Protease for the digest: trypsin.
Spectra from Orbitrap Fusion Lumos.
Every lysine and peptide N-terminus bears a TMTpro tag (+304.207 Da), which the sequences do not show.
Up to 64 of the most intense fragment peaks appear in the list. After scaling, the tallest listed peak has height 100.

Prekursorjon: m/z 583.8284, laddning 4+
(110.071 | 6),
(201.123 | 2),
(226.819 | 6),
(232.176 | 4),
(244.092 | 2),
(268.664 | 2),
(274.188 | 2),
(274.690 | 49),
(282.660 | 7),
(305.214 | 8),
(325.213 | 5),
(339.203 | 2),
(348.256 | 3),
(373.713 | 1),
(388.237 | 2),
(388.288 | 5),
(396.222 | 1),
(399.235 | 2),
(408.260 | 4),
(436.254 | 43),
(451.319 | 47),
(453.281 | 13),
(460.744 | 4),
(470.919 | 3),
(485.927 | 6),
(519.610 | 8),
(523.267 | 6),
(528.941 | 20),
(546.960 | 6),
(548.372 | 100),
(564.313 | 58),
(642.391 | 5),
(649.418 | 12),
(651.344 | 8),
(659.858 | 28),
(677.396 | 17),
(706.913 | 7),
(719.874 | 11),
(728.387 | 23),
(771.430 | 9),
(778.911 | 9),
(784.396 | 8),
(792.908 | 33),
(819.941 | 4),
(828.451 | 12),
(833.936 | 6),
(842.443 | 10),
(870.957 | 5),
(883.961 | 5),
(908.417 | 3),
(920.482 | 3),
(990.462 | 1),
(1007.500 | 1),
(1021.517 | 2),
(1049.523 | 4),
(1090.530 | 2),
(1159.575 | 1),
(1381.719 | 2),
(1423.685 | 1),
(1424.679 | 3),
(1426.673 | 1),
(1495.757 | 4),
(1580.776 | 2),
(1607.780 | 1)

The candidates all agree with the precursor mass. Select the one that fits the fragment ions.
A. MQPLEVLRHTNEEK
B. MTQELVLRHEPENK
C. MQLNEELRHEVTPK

The answer is MQLNEELRHEVTPK, option C.

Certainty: 99%
Ions assigned:
| m/z | ion |
|---|---|
| 451.32 | y1 +K |
| 548.37 | y2 +P |
| 274.69 | y2^2+ |
| 649.42 | y3 +T |
| 325.21 | y3^2+ |
| 642.39 | y8^2+ |
| 706.91 | y9^2+ +E |
| 771.43 | y10^2+ +E |
| 828.45 | y11^2+ +N |
| 436.25 | b1 +M |
| 564.31 | b2 +Q |
| 677.40 | b3 +L |
| 920.48 | b5 +NE |
| 1049.52 | b6 +E |
| 659.86 | b8^2+ +LR |
| 728.39 | b9^2+ +H |
| 485.93 | b9^3+ |
| 792.91 | b10^2+ +E |
| 528.94 | b10^3+ |
| 842.44 | b11^2+ +V |
| 819.94 | y11-NH3^2+ |
| 651.34 | b8-NH3^2+ |
| 719.87 | b9-NH3^2+ |
| 784.40 | b10-NH3^2+ |
| 833.94 | b11-NH3^2+ |
| 883.96 | b12-H2O^2+ |
| 408.26 | a1 |
| 201.12 | internal-VT |
| 244.09 | internal-NE |
| 399.24 | internal-ELR |
| 110.07 | H immonium |
| 305.21 | whole tag |